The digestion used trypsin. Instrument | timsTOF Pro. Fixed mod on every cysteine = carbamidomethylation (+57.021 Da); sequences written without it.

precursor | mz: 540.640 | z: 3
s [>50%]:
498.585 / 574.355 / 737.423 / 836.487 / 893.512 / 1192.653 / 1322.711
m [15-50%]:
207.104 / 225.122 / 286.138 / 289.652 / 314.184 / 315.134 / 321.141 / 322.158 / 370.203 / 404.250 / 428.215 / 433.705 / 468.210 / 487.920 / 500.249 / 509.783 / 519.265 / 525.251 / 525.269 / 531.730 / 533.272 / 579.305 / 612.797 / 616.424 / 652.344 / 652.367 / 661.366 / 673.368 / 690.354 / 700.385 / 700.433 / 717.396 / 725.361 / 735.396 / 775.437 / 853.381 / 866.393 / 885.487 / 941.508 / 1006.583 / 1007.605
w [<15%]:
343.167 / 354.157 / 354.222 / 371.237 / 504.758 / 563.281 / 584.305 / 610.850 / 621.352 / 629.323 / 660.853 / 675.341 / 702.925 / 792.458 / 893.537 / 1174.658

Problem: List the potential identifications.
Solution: SVIQGEIGVYGIKEK
Chance of being right: 99%
Other possibilities: none found

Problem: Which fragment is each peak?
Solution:
- y3+, 404.250
- internal IQGE, 428.215
- y5+, 574.355
- y12-NH3++, 652.344
- y12++, 660.853
- y13++, 717.396
- y6+, 737.423
- y7+, 836.487
- y8+, 893.512
- y9+, 1006.583
- y11-H2O+, 1174.658
- y11+, 1192.653

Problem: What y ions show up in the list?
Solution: y3, y5, y6, y7, y8, y9, y11, y12 and y13.

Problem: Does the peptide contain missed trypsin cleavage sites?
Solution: 1, C-terminal to K13.